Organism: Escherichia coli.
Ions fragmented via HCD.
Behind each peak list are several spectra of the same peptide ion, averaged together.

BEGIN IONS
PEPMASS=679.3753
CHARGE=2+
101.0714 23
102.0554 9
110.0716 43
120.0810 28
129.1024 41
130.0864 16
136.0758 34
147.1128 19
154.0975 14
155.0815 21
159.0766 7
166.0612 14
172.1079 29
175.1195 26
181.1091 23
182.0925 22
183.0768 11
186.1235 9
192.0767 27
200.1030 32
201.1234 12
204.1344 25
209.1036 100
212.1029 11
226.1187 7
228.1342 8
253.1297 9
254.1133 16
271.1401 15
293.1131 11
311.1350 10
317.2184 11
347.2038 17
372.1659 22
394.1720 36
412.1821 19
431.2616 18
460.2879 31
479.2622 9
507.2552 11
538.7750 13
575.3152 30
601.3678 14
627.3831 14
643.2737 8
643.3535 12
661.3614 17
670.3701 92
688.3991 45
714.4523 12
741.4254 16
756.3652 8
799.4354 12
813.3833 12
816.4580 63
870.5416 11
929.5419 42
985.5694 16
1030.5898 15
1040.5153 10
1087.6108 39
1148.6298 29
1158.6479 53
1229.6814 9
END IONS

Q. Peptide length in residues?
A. 13 amino acid residues.

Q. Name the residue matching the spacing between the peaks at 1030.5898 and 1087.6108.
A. Gap 57.0210: glycine (G), residue mass 57.0215.

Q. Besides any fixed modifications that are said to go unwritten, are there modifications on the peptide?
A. Nope.

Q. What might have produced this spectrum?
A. {"QAAGTLQLDITAR": "confident"}

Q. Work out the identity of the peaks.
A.
175.1195	y1 +R
347.2038	y3 +TA
460.2879	y4 +I
575.3152	y5 +D
688.3991	y6 +L
816.4580	y7 +Q
929.5419	y8 +L
1030.5898	y9 +T
1087.6108	y10 +G
1158.6479	y11 +A
1229.6814	y12 +A
200.1030	b2 +QA
271.1401	b3 +A
799.4354	y7-NH3
182.0925	b2-H2O
183.0768	b2-NH3
253.1297	b3-H2O
254.1133	b3-NH3
311.1350	b4-NH3
412.1821	b5-NH3
101.0714	a1
172.1079	a2
159.0766	internal-GT

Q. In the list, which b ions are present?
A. b2 and b3.

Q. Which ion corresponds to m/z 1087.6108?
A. mz=1087.6108; ion=y10; description=the last 10 residues (GTLQLDITAR), charge 1+